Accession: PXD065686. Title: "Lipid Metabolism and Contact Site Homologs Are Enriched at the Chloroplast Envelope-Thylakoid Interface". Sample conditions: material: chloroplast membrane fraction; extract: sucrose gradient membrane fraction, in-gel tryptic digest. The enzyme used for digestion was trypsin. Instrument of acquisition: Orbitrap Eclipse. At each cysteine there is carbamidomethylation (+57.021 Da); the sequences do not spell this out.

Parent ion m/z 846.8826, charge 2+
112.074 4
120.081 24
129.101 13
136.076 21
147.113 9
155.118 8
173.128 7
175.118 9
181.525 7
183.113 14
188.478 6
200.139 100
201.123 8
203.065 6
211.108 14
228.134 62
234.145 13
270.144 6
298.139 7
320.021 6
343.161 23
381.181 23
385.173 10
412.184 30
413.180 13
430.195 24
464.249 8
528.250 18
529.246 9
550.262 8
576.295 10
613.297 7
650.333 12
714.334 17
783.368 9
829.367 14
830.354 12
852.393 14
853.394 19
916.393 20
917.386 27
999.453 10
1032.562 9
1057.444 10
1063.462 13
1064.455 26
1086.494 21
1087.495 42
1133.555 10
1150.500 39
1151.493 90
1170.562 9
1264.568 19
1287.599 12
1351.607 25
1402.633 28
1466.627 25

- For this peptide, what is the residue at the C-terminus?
  K, that is, lysine.

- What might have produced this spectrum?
  1. NLDSISFSDWFM[+15.9949]SK	very high

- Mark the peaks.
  [(120.081, "imm. F"), (129.101, "y1-H2O"), (147.113, "y1"), (173.128, "SI-CO internal"), (183.113, "SI-H2O internal"), (200.139, "a2"), (201.123, "SI internal"), (203.065, "DS internal"), (211.108, "b2-NH3"), (228.134, "b2"), (234.145, "y2"), (343.161, "b3"), (381.181, "y3"), (412.184, "b4-H2O"), (430.195, "b4"), (464.249, "y4-CH4SO"), (528.250, "y4"), (650.333, "y5-CH4SO"), (714.334, "y5"), (829.367, "y6"), (852.393, "y7-CH4SO"), (916.393, "y7"), (1063.462, "y8"), (1086.494, "y9-CH4SO"), (1150.500, "y9")]